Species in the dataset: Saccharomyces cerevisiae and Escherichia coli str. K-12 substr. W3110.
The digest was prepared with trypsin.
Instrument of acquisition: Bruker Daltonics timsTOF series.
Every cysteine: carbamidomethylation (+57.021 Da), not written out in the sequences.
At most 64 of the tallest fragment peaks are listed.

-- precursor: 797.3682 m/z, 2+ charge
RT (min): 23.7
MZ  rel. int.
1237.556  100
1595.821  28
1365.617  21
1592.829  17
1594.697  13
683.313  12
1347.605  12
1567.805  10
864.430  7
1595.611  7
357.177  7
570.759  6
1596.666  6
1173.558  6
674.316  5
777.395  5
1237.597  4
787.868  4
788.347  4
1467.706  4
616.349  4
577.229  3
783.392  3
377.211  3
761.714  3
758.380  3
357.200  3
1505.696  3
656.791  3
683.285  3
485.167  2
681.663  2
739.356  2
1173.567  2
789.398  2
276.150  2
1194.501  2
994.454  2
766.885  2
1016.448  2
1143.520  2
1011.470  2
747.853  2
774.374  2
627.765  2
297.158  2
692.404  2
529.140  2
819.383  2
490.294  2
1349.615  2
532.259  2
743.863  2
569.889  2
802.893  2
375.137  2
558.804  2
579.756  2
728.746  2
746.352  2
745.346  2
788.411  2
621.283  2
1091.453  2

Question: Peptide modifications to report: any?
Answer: Yes, this peptide carries oxidation on M6.

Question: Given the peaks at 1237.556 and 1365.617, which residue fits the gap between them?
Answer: The gap is 128.061, which matches glutamine (Q), residue mass 128.059.

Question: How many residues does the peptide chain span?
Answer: Its length is 14 residues.

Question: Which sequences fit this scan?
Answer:
1) DLQPEM(+15.99)SSAELTEK (prob. 0.99)

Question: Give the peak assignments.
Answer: y11+ = 1237.556 | y12+ = 1365.617 | y12++ = 683.313 | y12-H2O+ = 1347.605 | y8+ = 864.430 | b3+ = 357.177 | y10++ = 570.759 | y11-CH4SO+ = 1173.558 | y12-H2O++ = 674.316 | y7+ = 777.395 | y2+ = 276.150 | y9-NH3+ = 994.454 | y9+ = 1011.470 | y4+ = 490.294

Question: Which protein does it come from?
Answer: 2,3-bisphosphoglycerate-independent phosphoglycerate mutase (gpmI, Q8XDE9, Escherichia coli), residues 369 to 382.

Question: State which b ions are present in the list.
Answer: b3.